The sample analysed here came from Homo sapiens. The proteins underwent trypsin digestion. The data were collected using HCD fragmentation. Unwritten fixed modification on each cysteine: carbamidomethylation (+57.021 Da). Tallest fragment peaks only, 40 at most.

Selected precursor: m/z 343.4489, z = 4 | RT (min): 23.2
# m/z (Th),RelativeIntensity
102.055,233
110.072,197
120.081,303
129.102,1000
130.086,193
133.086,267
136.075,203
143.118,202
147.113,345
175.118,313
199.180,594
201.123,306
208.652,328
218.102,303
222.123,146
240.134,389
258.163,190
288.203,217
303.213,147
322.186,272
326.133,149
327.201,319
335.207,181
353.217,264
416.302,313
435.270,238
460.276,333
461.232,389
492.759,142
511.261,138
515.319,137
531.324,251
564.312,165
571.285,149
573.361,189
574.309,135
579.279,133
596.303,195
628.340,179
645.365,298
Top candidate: QKLQDLNDLRK
Confidence: almost certain, 99%
Calculated mass: 1369.7678 Da
Precursor error: -0.9 ppm
Protein match: Protein Hook homolog 1 (HOOK1, Q9UJC3)
Residues the ladder does not order: Q1-L6
Labelled peaks: y(1) +K (147.113); y(2) +R (303.213); y(3) +L (416.302); y(3)(2+) (208.652); y(4) +D (531.324); y(5) +N (645.365); y(1)-H2O (129.102); y(1)-NH3 (130.086); y(5)-NH3 (628.340); y(8)-NH3(2+) (492.759); b(2)-NH3 (240.134); b(2)-H2O(2+) (120.081); b(3)-NH3 (353.217); b(5)-NH3 (596.303)